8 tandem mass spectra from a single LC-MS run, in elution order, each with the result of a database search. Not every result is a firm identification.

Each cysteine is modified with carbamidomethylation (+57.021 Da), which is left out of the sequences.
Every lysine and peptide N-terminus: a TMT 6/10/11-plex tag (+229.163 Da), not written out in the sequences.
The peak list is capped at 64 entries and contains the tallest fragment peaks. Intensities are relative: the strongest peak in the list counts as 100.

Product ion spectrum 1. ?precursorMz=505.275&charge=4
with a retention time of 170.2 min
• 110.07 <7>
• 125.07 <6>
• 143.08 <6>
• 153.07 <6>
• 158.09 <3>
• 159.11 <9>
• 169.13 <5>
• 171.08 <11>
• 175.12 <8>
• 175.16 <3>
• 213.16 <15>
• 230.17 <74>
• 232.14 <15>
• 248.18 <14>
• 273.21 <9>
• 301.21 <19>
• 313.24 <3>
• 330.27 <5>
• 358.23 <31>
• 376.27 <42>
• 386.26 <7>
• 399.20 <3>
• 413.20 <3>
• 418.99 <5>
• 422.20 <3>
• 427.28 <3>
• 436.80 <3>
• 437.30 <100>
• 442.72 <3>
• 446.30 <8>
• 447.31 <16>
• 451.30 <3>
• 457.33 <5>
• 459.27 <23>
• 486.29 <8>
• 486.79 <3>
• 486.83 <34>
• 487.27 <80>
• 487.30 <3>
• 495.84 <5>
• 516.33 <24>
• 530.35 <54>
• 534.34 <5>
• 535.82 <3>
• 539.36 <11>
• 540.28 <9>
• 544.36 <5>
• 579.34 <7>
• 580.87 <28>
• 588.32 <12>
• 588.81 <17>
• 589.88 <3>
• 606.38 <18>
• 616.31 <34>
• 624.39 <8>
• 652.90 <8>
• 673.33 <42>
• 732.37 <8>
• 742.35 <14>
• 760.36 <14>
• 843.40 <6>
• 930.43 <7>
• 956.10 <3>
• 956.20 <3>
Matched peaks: cleaved tag (230.17) | a1 (273.21) | b1 (301.21) | b2 (358.23) | y1 (376.27) | y4-H3PO4++ (437.30) | y2 (447.31) | internal VK (457.33) | a3 (459.27) | y4++ (486.29) | y5-H3PO4++ (486.83) | b3 (487.27) | y3-H3PO4 (516.33) | y6-H3PO4++ (530.35) | y5++ (535.82) | internal SVK (544.36) | y6++ (579.34) | y7-H3PO4++ (580.87) | a4 (588.32) | b4 (616.31) | y8-H3PO4++ (624.39) | y9-H3PO4++ (652.90) | b5 (673.33) | a6 (732.37) | b6-H2O (742.35) | b6 (760.36) | b7-H2O (843.40) | b8-H2O (930.43)
Plausible peptides: {"AGEEGSTSVKS[Phospho]AK": "90%", "AGEEGSTS[Phospho]VKSAK": "5%"}
Positional isomers that this scan does not fully resolve.
Modifications: phosphorylation on S11 | Protein's organism: Chlamydomonas reinhardtii | Measured neutral mass: 2017.071 Da

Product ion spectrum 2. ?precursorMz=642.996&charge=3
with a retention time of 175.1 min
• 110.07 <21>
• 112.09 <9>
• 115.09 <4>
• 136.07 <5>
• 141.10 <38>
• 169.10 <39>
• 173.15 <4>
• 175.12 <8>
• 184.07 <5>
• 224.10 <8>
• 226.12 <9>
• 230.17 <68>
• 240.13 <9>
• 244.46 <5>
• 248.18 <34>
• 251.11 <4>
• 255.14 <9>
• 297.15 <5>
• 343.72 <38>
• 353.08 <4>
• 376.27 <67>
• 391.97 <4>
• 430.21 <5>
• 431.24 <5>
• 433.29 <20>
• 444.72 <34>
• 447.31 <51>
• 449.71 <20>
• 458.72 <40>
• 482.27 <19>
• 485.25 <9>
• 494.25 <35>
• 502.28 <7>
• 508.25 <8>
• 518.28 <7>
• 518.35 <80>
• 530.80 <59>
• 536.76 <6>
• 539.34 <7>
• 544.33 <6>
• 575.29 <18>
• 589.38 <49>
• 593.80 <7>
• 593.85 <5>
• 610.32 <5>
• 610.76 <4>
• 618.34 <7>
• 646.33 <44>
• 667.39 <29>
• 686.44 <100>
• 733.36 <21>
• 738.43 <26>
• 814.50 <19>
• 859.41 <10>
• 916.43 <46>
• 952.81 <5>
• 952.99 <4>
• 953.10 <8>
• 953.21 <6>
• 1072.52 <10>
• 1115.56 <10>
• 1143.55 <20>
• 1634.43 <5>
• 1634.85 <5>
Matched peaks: internal AP-CO (141.10) | internal AP (169.10) | internal GAP (226.12) | cleaved tag (230.17) | internal APA (240.13) | internal GAPA (297.15) | y5++ (343.72) | y1 (376.27) | b2 (431.24) | y2 (447.31) | b3 (518.28) | y3 (518.35) | b4 (575.29) | y4 (589.38) | a5 (618.34) | b5 (646.33) | y5 (686.44) | b6 (733.36) | y7 (814.50) | b8-H3PO4 (859.41) | b9-H3PO4 (916.43) | b11-H3PO4 (1072.52) | b12-H3PO4 (1143.55)
Plausible peptides: {"NSSGASGS[Phospho]GVGAPAAAK": "95%"}
Modifications: phosphorylation on S8 | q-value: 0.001 | Protein's organism: Chlamydomonas reinhardtii | Measured neutral mass: 1925.966 Da

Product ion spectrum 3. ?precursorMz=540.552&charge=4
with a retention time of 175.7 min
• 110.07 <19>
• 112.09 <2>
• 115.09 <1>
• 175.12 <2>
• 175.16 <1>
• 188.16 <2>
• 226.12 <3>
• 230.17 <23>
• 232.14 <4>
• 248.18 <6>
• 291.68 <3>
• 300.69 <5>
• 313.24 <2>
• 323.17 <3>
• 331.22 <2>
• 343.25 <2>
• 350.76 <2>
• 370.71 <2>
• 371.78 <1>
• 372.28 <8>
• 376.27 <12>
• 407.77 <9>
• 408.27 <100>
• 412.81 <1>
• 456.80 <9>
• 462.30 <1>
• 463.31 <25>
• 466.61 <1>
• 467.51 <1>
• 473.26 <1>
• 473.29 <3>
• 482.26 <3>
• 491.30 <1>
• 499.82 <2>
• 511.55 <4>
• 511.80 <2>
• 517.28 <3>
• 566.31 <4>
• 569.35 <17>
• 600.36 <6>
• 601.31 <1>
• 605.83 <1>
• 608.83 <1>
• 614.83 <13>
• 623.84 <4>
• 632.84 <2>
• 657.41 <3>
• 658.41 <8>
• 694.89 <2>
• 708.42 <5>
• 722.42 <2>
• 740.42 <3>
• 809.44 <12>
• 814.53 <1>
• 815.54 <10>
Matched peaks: H immonium (110.07) | internal PAG (226.12) | cleaved tag (230.17) | y3-H2O++ (291.68) | y3++ (300.69) | internal PPAG (323.17) | b1 (343.25) | b2++ (350.76) | y5-H3PO4++ (370.71) | y1 (376.27) | b3++ (408.27) | b4++ (456.80) | y2 (463.31) | internal KD (473.29) | b7++ (569.35) | y3 (600.36) | y11-H3PO4++ (623.84) | y5-H3PO4 (740.42) | b3 (815.54)
Plausible peptides: {"IKDPPAGPSS[Phospho]AHSK": "90%", "IKDPPAGPS[Phospho]SAHSK": "5%"}
Positional isomers that this scan does not fully resolve.
Modifications: phosphorylation on S10 | Protein's organism: Chlamydomonas reinhardtii | Measured neutral mass: 2158.179 Da

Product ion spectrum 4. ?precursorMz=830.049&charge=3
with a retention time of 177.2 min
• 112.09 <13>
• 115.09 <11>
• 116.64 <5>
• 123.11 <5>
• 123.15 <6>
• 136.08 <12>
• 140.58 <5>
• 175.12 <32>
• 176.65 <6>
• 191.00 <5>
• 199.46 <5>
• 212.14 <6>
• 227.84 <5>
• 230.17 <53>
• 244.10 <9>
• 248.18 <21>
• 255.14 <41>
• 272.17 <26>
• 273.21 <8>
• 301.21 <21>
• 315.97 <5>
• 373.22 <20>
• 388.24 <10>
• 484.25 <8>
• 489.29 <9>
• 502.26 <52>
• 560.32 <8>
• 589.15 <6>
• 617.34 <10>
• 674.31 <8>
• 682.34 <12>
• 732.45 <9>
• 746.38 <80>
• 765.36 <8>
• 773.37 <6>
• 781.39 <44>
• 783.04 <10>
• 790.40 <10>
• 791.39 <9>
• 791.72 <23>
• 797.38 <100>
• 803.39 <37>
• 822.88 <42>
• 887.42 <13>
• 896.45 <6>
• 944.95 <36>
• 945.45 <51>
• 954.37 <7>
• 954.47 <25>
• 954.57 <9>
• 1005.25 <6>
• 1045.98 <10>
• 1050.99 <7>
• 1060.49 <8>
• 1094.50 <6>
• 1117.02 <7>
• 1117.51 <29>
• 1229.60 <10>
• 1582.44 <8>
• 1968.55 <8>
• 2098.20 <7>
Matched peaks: R-NH3 immonium (112.09) | Y immonium (136.08) | y1 (175.12) | cleaved tag (230.17) | y2-NH3 (255.14) | y2 (272.17) | a1 (273.21) | b1 (301.21) | y3 (373.22) | b2 (388.24) | y4-H2O (484.25) | b3 (489.29) | y4 (502.26) | b4 (560.32) | b5 (617.34) | y6 (674.31) | b11++ (682.34) | b6 (746.38) | y7 (773.37) | precursor-H3PO4+++ (797.38) | y15-H3PO4++ (822.88) | y8 (887.42) | b17-H3PO4++ (944.95) | b17-H3PO4++ iso1 (945.45)
Plausible peptides: {"ASTAGEPSYNRAS[Phospho]NVGDETPR": "90%", "ASTAGEPS[Phospho]YNRASNVGDETPR": "10%"}
Positional isomers that this scan does not fully resolve.
Modifications: phosphorylation on S13 | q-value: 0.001 | Protein's organism: Chlamydomonas reinhardtii | Measured neutral mass: 2487.125 Da

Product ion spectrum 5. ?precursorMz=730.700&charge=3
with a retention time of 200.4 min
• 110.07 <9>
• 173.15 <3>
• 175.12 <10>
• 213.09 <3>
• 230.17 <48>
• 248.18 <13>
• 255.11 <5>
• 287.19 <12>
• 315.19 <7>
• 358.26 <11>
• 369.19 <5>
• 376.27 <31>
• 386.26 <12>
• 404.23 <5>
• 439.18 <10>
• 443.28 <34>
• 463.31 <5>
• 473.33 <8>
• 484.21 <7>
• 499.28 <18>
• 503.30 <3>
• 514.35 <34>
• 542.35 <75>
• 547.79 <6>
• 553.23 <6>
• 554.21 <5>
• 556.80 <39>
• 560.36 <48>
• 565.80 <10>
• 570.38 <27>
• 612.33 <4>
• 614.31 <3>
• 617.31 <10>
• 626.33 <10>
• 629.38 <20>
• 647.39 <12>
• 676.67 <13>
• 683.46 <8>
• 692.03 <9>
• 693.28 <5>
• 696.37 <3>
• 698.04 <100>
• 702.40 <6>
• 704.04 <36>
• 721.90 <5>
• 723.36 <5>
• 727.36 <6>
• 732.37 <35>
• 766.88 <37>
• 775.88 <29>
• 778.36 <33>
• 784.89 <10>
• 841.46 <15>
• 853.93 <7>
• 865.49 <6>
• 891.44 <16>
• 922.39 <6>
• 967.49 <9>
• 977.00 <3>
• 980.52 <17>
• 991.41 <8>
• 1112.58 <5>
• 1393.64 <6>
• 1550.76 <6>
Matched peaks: internal PD (213.09) | cleaved tag (230.17) | b1 (287.19) | y4-H3PO4++ (315.19) | a2 (358.26) | internal DRP (369.19) | y1 (376.27) | b2 (386.26) | internal PPED (439.18) | b3 (443.28) | y2 (463.31) | internal DDRP (484.21) | y7-H3PO4++ (499.28) | a4 (514.35) | b4 (542.35) | internal PPEDD (554.21) | y8-H3PO4++ (556.80) | y3 (560.36) | y9-H3PO4++ (614.31) | b10++ (626.33) | y4-H3PO4 (629.38) | precursor-H3PO4+++ (698.04) | b12-H2O++ (723.36) | y4 (727.36) | b12++ (732.37) | b13-H3PO4++ (766.88) | y12-H3PO4++ (775.88) | y6-H3PO4 (841.46) | y14-H3PO4++ (853.93) | b7 (865.49) | b8 (980.52) | y8-H3PO4 (1112.58) | y12-H3PO4 (1550.76)
Plausible peptides: {"GVGVPPEDDRPDS[Phospho]PSK": "99%"}
Modifications: phosphorylation on S13 | Protein's organism: Chlamydomonas reinhardtii | Measured neutral mass: 2189.078 Da

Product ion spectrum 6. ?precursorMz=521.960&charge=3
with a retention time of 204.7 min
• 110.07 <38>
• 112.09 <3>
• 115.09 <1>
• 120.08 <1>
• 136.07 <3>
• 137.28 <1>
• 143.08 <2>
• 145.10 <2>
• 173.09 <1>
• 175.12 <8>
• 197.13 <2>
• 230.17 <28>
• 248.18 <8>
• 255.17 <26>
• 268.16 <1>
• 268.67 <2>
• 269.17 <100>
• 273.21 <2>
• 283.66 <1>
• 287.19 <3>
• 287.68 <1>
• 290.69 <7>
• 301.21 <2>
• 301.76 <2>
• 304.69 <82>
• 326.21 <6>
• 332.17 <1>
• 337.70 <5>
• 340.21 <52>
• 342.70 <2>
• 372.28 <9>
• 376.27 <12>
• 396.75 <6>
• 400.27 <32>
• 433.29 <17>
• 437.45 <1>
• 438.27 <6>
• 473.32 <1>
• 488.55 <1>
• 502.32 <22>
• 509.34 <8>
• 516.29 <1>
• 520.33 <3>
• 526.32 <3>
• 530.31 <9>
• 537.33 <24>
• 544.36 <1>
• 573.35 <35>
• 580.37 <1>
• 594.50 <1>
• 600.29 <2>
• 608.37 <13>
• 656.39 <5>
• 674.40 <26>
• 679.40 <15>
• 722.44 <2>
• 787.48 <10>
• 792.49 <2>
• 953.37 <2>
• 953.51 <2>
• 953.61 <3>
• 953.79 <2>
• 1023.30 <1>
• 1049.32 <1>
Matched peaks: H immonium (110.07) | internal AA-CO (115.09) | internal AA (143.08) | internal TA-CO (145.10) | internal TA (173.09) | cleaved tag (230.17) | b3++ (269.17) | b1 (287.19) | b4++ (304.69) | y5-H3PO4++ (337.70) | b5++ (340.21) | a2 (372.28) | y1 (376.27) | b6++ (396.75) | b2 (400.27) | y2 (433.29) | b7-H2O++ (438.27) | y3-H3PO4 (502.32) | a3 (509.34) | b3 (537.33) | y4-H3PO4 (573.35) | a4 (580.37) | y3 (600.29) | b4 (608.37) | y5-H3PO4 (674.40) | b5 (679.40) | y6-H3PO4 (787.48) | b6 (792.49)
Plausible peptides: {"GLHAALTAS[Phospho]GK": "80%", "GLHAALT[Phospho]ASGK": "15%"}
Positional isomers that this scan does not fully resolve.
Protein's organism: Chlamydomonas reinhardtii | Measured neutral mass: 1562.858 Da

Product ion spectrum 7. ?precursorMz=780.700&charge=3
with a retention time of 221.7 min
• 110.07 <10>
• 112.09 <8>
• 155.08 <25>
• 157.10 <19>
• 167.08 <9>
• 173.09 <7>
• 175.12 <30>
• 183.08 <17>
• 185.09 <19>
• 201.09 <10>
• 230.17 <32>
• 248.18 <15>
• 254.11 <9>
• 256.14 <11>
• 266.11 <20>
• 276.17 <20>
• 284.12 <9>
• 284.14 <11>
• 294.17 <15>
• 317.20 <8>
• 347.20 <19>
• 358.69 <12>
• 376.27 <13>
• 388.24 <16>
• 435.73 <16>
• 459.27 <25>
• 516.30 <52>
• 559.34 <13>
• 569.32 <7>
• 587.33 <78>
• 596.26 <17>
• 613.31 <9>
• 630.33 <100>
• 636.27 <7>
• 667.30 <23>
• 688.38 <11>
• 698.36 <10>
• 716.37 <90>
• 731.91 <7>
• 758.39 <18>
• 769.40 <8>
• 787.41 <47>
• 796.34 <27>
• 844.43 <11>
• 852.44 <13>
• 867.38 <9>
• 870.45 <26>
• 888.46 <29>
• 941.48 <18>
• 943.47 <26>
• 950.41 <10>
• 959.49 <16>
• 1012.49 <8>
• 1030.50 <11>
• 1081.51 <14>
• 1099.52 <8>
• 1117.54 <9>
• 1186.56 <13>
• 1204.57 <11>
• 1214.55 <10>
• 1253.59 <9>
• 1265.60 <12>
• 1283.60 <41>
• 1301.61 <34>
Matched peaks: R-NH3 immonium (112.09) | internal AT-H2O (155.08) | internal AT (173.09) | y1 (175.12) | internal AE-H2O (183.08) | internal AE (201.09) | cleaved tag (230.17) | internal PW-CO (256.14) | y2 (276.17) | internal PW (284.14) | b1 (317.20) | y3 (347.20) | b2 (388.24) | b3 (459.27) | b4 (516.30) | a5 (559.34) | b5-H2O (569.32) | b5 (587.33) | y5-NH3 (613.31) | y5 (630.33) | a6 (688.38) | b6-H2O (698.36) | b6 (716.37) | y6 (758.39) | b7-H2O (769.40) | b7 (787.41) | b8-H2O (870.45) | b8 (888.46) | b9-H2O (941.48) | y8 (943.47) | b9 (959.49) | y9-H2O (1012.49) | y9 (1030.50) | y10-H2O (1099.52) | y10 (1117.54) | y11-H3PO4 (1186.56) | y12-H3PO4 (1283.60)
Plausible peptides: {"SAAGAEATAPS[Phospho]SSGQQPWATR": "70%", "SAAGAEATAPSS[Phospho]SGQQPWATR": "15%", "SAAGAEAT[Phospho]APSSSGQQPWATR": "10%", "SAAGAEATAPSSS[Phospho]GQQPWATR": "5%"}
Positional isomers that this scan does not fully resolve.
Protein's organism: Chlamydomonas reinhardtii | Measured neutral mass: 2339.078 Da

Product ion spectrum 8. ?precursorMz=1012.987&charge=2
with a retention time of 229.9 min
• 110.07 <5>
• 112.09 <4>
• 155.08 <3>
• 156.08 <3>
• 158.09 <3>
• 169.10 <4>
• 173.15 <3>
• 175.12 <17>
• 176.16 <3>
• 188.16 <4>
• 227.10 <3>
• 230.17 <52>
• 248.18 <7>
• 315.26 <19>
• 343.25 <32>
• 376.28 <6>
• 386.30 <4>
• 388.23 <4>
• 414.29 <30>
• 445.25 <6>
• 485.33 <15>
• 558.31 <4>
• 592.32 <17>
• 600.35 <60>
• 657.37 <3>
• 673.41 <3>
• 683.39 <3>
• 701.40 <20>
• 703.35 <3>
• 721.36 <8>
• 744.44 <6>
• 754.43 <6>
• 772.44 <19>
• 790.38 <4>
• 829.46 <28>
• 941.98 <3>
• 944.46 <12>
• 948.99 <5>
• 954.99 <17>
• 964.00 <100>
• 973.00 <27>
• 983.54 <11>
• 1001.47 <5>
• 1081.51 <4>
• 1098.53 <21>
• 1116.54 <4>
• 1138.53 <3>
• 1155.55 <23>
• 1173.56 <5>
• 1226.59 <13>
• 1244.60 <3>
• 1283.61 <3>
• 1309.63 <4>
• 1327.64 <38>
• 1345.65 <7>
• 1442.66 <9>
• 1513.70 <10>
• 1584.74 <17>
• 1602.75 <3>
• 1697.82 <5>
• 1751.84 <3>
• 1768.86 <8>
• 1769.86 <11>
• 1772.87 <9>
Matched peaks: R-NH3 immonium (112.09) | internal GP (155.08) | y1-NH3 (158.09) | y1 (175.12) | cleaved tag (230.17) | a1 (315.26) | b1 (343.25) | a2 (386.30) | y4 (388.23) | b2 (414.29) | y5 (445.25) | b3 (485.33) | y6 (592.32) | b4 (600.35) | a5 (673.41) | b5-H2O (683.39) | b5 (701.40) | y7-H2O (703.35) | y7 (721.36) | a6 (744.44) | b6-H2O (754.43) | b6 (772.44) | y8-H3PO4 (790.38) | b7 (829.46) | y10-H3PO4 (944.46) | precursor-H3PO4++ (964.00) | b9 (983.54) | y11-H3PO4 (1001.47) | y12-H3PO4 (1098.53) | y13-H3PO4 (1155.55) | y14-H3PO4 (1226.59) | y15-H3PO4 (1327.64) | y16-H3PO4 (1442.66) | y17-H3PO4 (1513.70) | y18-H3PO4 (1584.74)
Plausible peptides: {"LAADTAGPGPGS[Phospho]EFGGGVR": "99%"}
Modifications: phosphorylation on S12 | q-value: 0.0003 | Protein's organism: Chlamydomonas reinhardtii | Measured neutral mass: 2023.959 Da

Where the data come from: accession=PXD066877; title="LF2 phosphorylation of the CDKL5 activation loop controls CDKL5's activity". Species sampled: Chlamydomonas reinhardtii. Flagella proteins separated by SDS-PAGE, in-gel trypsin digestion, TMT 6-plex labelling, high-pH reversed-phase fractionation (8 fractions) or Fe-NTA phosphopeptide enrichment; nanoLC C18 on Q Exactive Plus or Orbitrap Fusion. Sample conditions: method: TMT 6-plex, Q Exactive Plus. Enzyme used for proteolysis: trypsin. The peptide ions were fragmented by HCD.